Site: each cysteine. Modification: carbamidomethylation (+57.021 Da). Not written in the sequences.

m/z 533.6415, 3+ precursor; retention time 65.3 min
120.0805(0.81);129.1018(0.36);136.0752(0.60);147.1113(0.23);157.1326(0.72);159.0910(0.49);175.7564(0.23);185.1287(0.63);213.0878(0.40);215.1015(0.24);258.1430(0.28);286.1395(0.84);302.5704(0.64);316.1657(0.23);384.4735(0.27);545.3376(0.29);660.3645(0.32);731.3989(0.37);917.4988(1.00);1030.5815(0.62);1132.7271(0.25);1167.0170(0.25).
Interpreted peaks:
129.1018	y1-H2O
147.1113	y1
157.1326	a2
185.1287	b2
215.1015	int. VD
258.1430	int. SVA
286.1395	int. AVD
545.3376	y4
660.3645	y5
731.3989	y6
917.4988	y8
1030.5815	y9
Putative peptide: IAVDAVLSVADLERK (confidence 99%)
Mods: none
Formula: C70H123N19O23
Calculated monoisotopic mass: 1597.9039 Da
Precursor error: -0.8 ppm
Explained intensity: 59%
Cleavages seen: 7 of 14
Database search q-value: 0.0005
Protein match: T-complex protein 1 subunit epsilon (ASPBRDRAFT_36852, A0A1L9V1G1)
Residues: 193-207
Observed mass: 1597.903 Da
Order not fixed by the main ion series: I1-A2, V3-V6, S8-V9, L12-R14

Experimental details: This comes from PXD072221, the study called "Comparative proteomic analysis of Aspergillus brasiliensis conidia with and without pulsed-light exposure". The specimen is from Aspergillus brasiliensis CBS 101740. Recorded for this sample: strain: CBS 101740; material: conidia; treatment: pulsed light; dose: 1.24 J/cm2. Proteins were proteolysed with trypsin. Acquisition was done on Q Exactive HF.